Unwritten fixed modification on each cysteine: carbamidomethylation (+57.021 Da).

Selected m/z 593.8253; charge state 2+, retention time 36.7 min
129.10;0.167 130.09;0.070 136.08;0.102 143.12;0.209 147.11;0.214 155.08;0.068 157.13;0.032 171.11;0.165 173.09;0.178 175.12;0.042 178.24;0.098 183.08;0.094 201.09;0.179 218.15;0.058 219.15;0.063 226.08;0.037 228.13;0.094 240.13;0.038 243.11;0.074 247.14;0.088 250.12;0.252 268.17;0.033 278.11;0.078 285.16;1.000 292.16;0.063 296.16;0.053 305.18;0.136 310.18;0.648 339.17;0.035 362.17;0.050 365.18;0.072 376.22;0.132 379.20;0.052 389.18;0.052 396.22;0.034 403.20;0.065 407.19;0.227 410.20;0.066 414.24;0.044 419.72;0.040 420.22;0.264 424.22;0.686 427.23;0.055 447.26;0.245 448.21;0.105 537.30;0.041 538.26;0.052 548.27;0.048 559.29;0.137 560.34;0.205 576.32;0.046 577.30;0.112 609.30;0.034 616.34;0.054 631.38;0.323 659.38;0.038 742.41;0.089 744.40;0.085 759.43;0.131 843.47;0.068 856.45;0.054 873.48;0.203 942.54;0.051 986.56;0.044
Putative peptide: EALNQALAASAK (prob. 0.99)
Formula: C50H87N15O18
Backbone bonds with an ion: 10 of 11
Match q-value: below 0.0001
Residues the ladder does not order: E1-A2
Peak labels:
147.11	y1
218.15	y2
305.18	y3
376.22	y4
447.26	y5
560.34	y6
631.38	y7
759.43	y8
873.48	y9
986.56	y10
201.09	b2
129.10	y1-H2O
130.09	y1-NH3
742.41	y8-NH3
856.45	y9-NH3
183.08	b2-H2O
296.16	b3-H2O
410.20	b4-H2O
538.26	b5-H2O
609.30	b6-H2O
173.09	a2
427.23	ALNQ internal

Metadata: The sample under study is from Moorella thermoacetica ATCC 39073. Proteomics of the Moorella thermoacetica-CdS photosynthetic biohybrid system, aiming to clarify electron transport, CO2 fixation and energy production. Sample details: strain: ATCC 39073. Peptides were generated by digestion with trypsin. Mass spectrometer Orbitrap Fusion Lumos, fragmentation HCD.